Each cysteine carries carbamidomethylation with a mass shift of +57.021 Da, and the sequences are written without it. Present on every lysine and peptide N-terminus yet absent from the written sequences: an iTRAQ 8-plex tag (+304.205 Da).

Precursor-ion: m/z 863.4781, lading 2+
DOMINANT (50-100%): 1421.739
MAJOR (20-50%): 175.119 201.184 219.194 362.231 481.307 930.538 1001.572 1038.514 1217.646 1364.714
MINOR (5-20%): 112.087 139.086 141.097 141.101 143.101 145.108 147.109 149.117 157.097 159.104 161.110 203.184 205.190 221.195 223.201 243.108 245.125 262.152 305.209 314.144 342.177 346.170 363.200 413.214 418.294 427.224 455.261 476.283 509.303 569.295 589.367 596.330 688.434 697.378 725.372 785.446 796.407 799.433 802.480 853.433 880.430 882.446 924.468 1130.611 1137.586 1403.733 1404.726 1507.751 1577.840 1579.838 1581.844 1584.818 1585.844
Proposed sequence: GFSEAGANVLLTSR [99%]
Modified residues: only the fixed ones
Precursor mass error: +3.0 ppm
Cleavages seen: 13 of 13
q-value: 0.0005
Neutral mass: 1724.942 Da
Peak identities:
y1 175.119
y2 262.152
y3 363.200
y4 476.283
y5 589.367
y6 688.434
y7 802.480
y9 930.538
y10 1001.572
y11 1130.611
y12 1217.646
y13 1364.714
b1 362.231
b2 509.303
b3 596.330
b4 725.372
b5 796.407
b6 853.433
b7 924.468
b8 1038.514
b9 1137.586
y2-NH3 245.125
y3-NH3 346.170
y7-NH3 785.446
a2 481.307
a4 697.378
internal GAN 243.108
internal AGAN 314.144
internal GANV 342.177
immonium R-NH3 112.087

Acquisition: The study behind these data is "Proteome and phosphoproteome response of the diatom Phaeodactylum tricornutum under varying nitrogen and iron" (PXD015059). The sample material stems from Phaeodactylum tricornutum. Sample details: material: cells. Digest: trypsin. Instrument of acquisition: LTQ Orbitrap Velos.